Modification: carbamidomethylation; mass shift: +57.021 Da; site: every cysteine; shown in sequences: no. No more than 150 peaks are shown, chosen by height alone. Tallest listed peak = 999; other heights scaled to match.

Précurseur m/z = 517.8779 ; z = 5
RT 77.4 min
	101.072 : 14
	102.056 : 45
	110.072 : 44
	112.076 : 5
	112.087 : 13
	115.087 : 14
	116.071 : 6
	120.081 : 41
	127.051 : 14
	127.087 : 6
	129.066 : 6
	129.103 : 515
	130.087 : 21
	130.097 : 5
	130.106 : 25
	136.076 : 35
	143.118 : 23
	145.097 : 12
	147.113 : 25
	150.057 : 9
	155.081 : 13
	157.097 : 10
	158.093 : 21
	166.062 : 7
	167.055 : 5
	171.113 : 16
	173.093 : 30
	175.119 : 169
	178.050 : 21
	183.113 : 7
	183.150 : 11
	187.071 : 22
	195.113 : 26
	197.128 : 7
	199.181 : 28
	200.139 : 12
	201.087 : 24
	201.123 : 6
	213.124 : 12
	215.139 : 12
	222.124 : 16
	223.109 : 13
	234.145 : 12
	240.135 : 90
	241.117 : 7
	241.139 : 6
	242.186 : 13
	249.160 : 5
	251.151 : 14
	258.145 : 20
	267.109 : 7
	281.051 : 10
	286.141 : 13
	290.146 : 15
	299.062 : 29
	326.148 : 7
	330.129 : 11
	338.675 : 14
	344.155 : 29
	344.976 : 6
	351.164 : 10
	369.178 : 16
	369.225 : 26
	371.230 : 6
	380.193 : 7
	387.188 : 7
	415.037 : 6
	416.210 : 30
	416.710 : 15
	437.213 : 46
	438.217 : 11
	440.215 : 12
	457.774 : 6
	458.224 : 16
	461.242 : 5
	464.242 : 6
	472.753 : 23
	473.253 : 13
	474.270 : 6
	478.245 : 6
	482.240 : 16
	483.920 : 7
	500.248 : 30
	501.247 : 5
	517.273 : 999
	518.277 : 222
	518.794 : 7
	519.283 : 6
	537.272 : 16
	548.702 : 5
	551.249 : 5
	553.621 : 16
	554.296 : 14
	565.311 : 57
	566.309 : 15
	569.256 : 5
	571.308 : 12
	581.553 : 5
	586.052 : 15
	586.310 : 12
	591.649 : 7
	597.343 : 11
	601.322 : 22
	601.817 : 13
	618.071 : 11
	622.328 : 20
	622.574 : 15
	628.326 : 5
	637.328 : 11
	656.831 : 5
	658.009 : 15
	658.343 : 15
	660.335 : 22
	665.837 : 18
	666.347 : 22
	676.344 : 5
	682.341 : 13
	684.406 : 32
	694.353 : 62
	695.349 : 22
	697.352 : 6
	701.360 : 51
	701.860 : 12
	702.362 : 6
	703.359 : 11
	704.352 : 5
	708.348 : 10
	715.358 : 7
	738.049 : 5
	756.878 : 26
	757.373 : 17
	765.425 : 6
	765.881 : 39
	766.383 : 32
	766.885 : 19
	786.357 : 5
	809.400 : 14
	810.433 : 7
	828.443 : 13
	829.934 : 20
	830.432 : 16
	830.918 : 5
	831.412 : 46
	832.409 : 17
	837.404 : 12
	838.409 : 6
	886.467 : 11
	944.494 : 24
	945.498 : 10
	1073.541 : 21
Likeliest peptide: VKEKEAELKEAEKELHEKFDR
Conf.: 99%
PTMs: none | Elemental formula: C113H185N31O38
Interpreted peaks: imm. E 102.056; imm. H 110.072; imm. R-NH3 112.087; imm. F 120.081; y1-NH3 158.093; y1 175.119; y2 290.146; EAE internal 330.129; y5-H2O++ 338.675; EKE-H2O internal 369.178; ELK internal 371.230; ELH internal 380.193; EKE internal 387.188; y6++ 416.210; y6++ isotope 416.710; y3 437.213; y3 isotope 438.217; EKEA internal 458.224; y7-NH3++ 464.242; y7++ 472.753; y7++ isotope 473.253; y8++ 537.272; y13+++ 553.621; y4 565.311; y4 isotope 566.309; y9++ 601.322; y10-H2O++ 656.831; y16+++ 658.009; y16+++ isotope 658.343; y10++ 665.837; y5-H2O 676.344; y5 694.353; y11++ 701.360; y11++ isotope 701.860; y11++ 2nd isotope 702.362; y12-H2O++ 756.878; y12-H2O++ isotope 757.373; y12++ 765.881; y12++ isotope 766.383; y12++ 2nd isotope 766.885; y13++ 829.934; y13++ isotope 830.432; y6 831.412; y6 isotope 832.409; y14++ 886.467; y7 944.494; y7 isotope 945.498; y8 1073.541

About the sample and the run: Material from Homo sapiens was analysed. Experimental condition: material: peripheral blood mononuclear cells; treatment: inflammatory stimulation; extract: cytoplasmic protein fraction; method: Q Exactive, shotgun LC-MS/MS. Protease for the digest: trypsin. Spectra were acquired by HCD fragmentation.